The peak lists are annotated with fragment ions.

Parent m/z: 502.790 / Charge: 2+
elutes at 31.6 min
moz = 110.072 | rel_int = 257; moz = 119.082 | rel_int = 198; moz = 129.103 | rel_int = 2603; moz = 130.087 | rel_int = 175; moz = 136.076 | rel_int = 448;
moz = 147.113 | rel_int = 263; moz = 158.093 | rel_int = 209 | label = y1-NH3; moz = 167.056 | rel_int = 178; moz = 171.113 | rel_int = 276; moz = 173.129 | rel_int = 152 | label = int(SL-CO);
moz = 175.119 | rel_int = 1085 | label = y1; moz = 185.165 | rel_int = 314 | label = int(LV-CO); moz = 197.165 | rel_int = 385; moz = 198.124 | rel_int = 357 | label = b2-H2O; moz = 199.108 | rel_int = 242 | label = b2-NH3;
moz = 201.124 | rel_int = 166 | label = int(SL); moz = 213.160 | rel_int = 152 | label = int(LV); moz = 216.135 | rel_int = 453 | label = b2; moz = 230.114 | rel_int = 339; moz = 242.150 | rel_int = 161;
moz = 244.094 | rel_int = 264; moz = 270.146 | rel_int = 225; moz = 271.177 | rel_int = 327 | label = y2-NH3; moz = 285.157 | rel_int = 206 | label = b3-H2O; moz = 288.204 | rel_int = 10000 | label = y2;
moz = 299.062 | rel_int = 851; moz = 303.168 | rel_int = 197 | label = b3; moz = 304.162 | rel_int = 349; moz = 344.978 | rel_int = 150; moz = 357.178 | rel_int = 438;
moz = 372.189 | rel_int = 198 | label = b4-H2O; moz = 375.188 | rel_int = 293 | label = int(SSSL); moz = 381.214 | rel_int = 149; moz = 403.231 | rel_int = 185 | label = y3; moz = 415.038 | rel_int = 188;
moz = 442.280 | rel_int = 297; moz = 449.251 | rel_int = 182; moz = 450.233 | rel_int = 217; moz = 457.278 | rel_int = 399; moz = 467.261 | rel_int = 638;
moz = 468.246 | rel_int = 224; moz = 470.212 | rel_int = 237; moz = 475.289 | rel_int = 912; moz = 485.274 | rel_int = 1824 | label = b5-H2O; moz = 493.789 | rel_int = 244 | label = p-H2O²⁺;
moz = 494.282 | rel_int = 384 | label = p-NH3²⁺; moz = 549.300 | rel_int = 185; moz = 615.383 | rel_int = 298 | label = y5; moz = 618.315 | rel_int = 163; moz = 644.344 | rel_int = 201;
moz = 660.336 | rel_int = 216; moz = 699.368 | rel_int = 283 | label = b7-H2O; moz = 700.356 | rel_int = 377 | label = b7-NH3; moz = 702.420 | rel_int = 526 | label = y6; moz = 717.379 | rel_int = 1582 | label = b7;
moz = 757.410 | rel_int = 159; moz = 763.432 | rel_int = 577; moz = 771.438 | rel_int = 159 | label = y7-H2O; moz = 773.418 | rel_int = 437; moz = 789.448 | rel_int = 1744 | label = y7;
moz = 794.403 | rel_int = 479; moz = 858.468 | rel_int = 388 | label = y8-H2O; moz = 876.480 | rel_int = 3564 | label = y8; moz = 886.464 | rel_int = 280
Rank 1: KSSSLVDIR
Match probability: 0.99
PTMs: none; Explained intensity: 65%; Organism: Homo sapiens; Precursor neutral mass: 1003.565 Da

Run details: The sample comes from Homo sapiens. Digested with trypsin. Precursors were fragmented using HCD.